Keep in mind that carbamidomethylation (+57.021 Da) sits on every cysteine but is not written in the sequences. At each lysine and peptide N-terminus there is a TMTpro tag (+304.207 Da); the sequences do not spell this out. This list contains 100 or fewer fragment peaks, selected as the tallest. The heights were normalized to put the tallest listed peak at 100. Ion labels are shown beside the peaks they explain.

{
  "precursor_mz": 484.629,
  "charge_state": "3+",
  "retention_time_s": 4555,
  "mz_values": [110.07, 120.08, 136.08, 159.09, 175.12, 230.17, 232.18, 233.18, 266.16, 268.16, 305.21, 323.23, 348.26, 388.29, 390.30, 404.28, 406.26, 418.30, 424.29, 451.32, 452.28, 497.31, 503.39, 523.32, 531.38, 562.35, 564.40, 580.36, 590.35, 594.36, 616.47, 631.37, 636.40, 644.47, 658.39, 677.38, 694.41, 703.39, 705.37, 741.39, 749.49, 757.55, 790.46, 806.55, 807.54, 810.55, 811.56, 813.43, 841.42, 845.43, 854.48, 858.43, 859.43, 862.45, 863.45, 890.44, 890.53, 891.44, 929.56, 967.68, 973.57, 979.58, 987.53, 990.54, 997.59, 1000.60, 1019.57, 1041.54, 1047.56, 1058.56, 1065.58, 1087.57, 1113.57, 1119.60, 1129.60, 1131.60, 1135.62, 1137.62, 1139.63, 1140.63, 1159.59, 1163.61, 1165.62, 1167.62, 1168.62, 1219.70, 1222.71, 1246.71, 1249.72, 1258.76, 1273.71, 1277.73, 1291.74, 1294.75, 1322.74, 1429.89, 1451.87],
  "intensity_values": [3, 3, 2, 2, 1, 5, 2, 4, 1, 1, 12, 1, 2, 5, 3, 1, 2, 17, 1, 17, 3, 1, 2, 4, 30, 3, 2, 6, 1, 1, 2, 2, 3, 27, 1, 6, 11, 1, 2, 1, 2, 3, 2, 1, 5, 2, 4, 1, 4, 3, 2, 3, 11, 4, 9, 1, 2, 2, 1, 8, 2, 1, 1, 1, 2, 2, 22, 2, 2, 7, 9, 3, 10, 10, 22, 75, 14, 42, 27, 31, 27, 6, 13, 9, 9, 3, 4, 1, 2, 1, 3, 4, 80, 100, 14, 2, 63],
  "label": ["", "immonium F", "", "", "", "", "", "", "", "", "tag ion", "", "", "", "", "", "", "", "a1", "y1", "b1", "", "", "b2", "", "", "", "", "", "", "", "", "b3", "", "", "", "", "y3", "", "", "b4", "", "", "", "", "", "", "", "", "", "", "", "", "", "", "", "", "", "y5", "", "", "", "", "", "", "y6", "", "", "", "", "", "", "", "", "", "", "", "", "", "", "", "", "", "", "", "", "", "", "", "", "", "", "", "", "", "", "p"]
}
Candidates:
* FAILTEK and a sodium ion in place of a proton (+21.982 Da), position not fixed by the fragments 40%
* something else 60%

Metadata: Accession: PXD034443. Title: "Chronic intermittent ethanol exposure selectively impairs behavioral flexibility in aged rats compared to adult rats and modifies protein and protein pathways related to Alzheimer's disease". The sample under study is from Rattus norvegicus. Experimental condition: material: hippocampus; time: aged (70 weeks old at start); tmt mix: ethanol gavage and water gavage rats; fraction: 5. The proteins had been digested by trypsin. What were the spectra measured on? Q Exactive HF.